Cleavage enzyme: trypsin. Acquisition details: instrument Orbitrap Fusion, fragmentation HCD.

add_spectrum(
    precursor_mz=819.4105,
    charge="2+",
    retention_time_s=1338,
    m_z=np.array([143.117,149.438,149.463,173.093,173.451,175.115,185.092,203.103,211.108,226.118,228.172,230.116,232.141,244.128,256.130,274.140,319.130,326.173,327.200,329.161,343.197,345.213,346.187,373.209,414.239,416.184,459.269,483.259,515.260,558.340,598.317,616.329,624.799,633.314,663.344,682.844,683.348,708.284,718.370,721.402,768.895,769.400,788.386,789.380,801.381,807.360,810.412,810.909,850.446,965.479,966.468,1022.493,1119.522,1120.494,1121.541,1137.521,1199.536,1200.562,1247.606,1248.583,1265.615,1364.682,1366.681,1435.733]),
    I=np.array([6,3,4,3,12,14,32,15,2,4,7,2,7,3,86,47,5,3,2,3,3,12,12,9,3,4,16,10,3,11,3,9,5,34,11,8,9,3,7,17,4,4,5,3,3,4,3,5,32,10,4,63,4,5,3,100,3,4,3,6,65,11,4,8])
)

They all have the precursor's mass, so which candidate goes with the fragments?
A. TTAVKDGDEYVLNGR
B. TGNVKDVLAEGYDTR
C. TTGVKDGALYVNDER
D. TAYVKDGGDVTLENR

Choice A (TTAVKDGDEYVLNGR).

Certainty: 99%
Assigned peaks: int. TA at 173.093; b2-H2O at 185.092; b2 at 203.103; int. VK at 228.172; y2 at 232.141; int. KD at 244.128; b3-H2O at 256.130; b3 at 274.140; y3-NH3 at 329.161; int. VKD at 343.197; a4 at 345.213; y3 at 346.187; b4 at 373.209; int. AVKD at 414.239; y4 at 459.269; y5 at 558.340; b6-H2O at 598.317; b6 at 616.329; y11-NH3++ at 624.799; y11++ at 633.314; y12++ at 682.844; y12++ iso1 at 683.348; y13++ at 718.370; y6 at 721.402; y14++ at 768.895; y14++ iso1 at 769.400; b8 at 788.386; p-H2O++ at 810.412; p-NH3++ at 810.909; y7 at 850.446; y8 at 965.479; y9 at 1022.493; y10-H2O at 1119.522; y10-NH3 at 1120.494; y10 at 1137.521; y11-H2O at 1247.606; y11-NH3 at 1248.583; y11 at 1265.615; y12 at 1364.682; y13 at 1435.733